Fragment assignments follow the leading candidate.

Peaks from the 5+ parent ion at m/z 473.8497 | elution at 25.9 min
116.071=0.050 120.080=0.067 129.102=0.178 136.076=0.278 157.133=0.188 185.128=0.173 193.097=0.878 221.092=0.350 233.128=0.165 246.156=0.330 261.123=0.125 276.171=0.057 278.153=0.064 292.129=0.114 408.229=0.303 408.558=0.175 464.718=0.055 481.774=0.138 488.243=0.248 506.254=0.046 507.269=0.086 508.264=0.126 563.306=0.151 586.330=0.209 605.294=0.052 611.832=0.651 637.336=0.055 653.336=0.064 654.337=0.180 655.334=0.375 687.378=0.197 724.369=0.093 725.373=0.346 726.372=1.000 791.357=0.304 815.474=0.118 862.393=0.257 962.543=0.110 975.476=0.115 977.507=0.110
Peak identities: 120.08: imm(F); 136.08: imm(Y); 157.13: a2; 185.13: b2; 246.16: y2; 408.23: y10³⁺; 481.77: y8²⁺; 488.24: b9²⁺; 563.31: y9²⁺; 586.33: y5; 611.83: y10²⁺; 637.34: internal-PYFKT; 687.38: y6; 815.47: y7; 962.54: y8; 975.48: b9
Suggested sequence: IAGEVKDFDPAPYFKTPKDAR - fairly confident, 90%
Modified residues: none
Monoisotopic mass: 2364.2114 Da
Explained intensity: 39%
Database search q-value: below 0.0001
Taxon: Akkermansia muciniphila
Precursor neutral mass: 2364.212 Da
Order taken from the database: I1-A2, G3-D9, P10-A11, P17-D19, A20-R21

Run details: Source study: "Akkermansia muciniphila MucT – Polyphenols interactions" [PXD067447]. Source organism: Akkermansia muciniphila ATCC BAA-835. The sample: strain: MucT (ATCC BAA-835); material: cells; medium: basal medium; treatment: vehicle control; time: 21 h. Proteins were digested with trypsin. Tandem mass spectra were obtained on Orbitrap Exploris 480 by means of HCD fragmentation.